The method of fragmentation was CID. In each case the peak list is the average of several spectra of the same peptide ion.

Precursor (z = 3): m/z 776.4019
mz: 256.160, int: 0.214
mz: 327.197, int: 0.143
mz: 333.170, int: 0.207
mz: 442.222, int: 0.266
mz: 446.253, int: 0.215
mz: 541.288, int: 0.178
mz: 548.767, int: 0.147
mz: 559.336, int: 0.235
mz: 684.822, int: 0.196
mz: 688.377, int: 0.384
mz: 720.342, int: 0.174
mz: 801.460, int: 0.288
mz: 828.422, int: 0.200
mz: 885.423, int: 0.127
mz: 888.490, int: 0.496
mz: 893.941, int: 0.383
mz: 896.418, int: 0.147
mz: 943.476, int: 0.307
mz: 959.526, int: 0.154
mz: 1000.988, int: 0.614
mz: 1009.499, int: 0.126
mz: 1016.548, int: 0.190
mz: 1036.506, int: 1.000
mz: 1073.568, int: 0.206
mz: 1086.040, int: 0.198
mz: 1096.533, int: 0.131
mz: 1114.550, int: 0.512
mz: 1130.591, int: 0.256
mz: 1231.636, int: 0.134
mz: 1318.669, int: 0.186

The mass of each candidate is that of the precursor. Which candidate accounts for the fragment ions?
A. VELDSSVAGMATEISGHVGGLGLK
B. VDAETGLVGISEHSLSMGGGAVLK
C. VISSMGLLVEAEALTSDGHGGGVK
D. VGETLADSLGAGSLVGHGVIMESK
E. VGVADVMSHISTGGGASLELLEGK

E = VGVADVMSHISTGGGASLELLEGK. Match counts for b and y ions: 1 for A, 1 for B, 3 for C, 3 for D and 29 for E.

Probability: 99%
Interpreted peaks: 333.170 = y(3) | 446.253 = y(4) | 559.336 = y(5) | 688.377 = y(6) | 801.460 = y(7) | 888.490 = y(8) | 959.526 = y(9) | 1016.548 = y(10) | 1073.568 = y(11) | 1130.591 = y(12) | 1231.636 = y(13) | 1318.669 = y(14) | 828.422 = y(17) 2+ | 893.941 = y(18) 2+ | 943.476 = y(19) 2+ | 1000.988 = y(20) 2+ | 1036.506 = y(21) 2+ | 1086.040 = y(22) 2+ | 1114.550 = y(23) 2+ | 256.160 = b(3) | 327.197 = b(4) | 442.222 = b(5) | 541.288 = b(6) | 896.418 = b(9) | 1009.499 = b(10) | 1096.533 = b(11) | 548.767 = b(11) 2+ | 684.822 = b(15) 2+ | 720.342 = b(16) 2+ | 885.423 = y(18)-NH3 2+